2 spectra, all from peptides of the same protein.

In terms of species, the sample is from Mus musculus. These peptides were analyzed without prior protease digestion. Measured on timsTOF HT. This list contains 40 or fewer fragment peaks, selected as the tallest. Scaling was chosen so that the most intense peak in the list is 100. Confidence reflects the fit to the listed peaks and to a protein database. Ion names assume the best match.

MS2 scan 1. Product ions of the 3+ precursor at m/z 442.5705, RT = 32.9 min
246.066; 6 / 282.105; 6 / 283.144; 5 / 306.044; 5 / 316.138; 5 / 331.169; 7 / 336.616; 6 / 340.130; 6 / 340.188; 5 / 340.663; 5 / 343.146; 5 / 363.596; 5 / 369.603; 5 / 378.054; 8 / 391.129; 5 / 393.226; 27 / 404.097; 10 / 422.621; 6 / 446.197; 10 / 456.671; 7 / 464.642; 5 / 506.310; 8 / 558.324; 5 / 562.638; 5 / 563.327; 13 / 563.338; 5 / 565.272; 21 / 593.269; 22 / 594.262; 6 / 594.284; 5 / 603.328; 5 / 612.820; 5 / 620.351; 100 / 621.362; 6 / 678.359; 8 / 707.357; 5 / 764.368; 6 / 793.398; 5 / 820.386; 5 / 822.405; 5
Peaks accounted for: 393.226 -> y3 +AFR; 506.310 -> y4 +L; 563.327 -> y5 +G; 620.351 -> y6 +G; 331.169 -> b3 +SSR; 446.197 -> b4 +D; 593.269 -> b5 +F; 820.386 -> b8 +LGG; 603.328 -> y6-NH3; 565.272 -> a5
Match: SSRDFLGGLAFR (prob. 99%)

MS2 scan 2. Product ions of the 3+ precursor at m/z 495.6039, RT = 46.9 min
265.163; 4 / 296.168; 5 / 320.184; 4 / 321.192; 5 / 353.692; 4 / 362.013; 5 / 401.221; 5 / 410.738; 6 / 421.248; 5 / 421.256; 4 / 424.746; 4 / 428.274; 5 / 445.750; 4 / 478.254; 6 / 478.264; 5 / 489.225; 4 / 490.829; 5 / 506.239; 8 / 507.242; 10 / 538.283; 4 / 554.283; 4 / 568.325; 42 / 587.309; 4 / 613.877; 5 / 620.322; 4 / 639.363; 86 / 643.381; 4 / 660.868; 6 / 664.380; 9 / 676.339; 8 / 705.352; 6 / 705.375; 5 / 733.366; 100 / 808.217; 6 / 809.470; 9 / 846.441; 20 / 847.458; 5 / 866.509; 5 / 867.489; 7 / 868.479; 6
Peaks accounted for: 421.256 -> y3 +RVF; 568.325 -> y4 +F; 639.363 -> y5 +A; 320.184 -> y5^2; 809.470 -> y7 +GL; 506.239 -> b4; 676.339 -> b6 +LG; 733.366 -> b7 +G; 846.441 -> b8 +L
Match: SRDFLGGLAFRVF (prob. 99%)

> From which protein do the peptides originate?
Phenylalanine-4-hydroxylase (Pah, P16331).

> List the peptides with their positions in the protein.
SSRDFLGGLAFR (250-261), SRDFLGGLAFRVF (251-263).

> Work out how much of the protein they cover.
3% (14 of 453 residues).